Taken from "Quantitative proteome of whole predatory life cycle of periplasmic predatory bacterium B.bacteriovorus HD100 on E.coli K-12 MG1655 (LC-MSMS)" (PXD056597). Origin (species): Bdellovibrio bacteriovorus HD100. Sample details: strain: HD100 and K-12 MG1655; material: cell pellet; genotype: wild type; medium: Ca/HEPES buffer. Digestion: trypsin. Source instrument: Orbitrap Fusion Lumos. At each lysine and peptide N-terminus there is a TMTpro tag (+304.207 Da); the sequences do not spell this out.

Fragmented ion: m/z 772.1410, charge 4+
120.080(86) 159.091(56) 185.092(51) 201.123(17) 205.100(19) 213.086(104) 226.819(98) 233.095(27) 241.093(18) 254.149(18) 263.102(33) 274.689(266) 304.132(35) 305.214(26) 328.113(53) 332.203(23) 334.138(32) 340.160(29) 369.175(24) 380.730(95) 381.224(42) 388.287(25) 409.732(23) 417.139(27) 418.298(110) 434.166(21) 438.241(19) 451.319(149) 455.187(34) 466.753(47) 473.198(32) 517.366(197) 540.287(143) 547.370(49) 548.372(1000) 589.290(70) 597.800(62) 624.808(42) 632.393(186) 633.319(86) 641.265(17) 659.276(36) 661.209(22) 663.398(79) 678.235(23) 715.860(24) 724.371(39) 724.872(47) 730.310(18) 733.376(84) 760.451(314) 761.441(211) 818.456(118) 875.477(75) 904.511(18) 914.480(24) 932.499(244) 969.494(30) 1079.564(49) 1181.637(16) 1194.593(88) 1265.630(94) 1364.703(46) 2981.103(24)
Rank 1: LVDEGNFDAVTMAWGGGSVDPDPK (confident, 99%)
Modifications: only the fixed ones
Elemental formula: C124[13C]14H211N29[15N]4O44S
Calculated mass: 3084.5359 Da
Mass error: -0.3 ppm
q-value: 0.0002
Protein match: ABC-type Dipeptide transport protein, periplasmic (dppA, Q6MQU9)
Location: 423-446
Protein's organism: Bdellovibrio bacteriovorus
Precursor neutral mass: 3084.535 Da
Peak labels:
- 120.080: imm(F)
- 159.091: imm(W)
- 185.092: DP-CO internal
- 201.123: VT internal
- 205.100: TM-CO internal
- 213.086: DP internal
- 233.095: TM internal
- 263.102: FD internal
- 274.689: y2 2+
- 304.132: TMA internal
- 305.214: intact tag
- 328.113: DPD internal
- 332.203: y3 2+
- 334.138: FDA internal
- 380.730: y4 2+
- 418.298: b1
- 434.166: GNFD internal
- 438.241: y5 2+
- 451.319: y1
- 517.366: b2
- 548.372: y2
- 632.393: b3
- 663.398: y3
- 760.451: y4
- 761.441: b4
- 818.456: b5
- 875.477: y5
- 914.480: b6-H2O
- 932.499: b6
- 1079.564: b7
- 1194.593: b8
- 1265.630: b9
- 1364.703: b10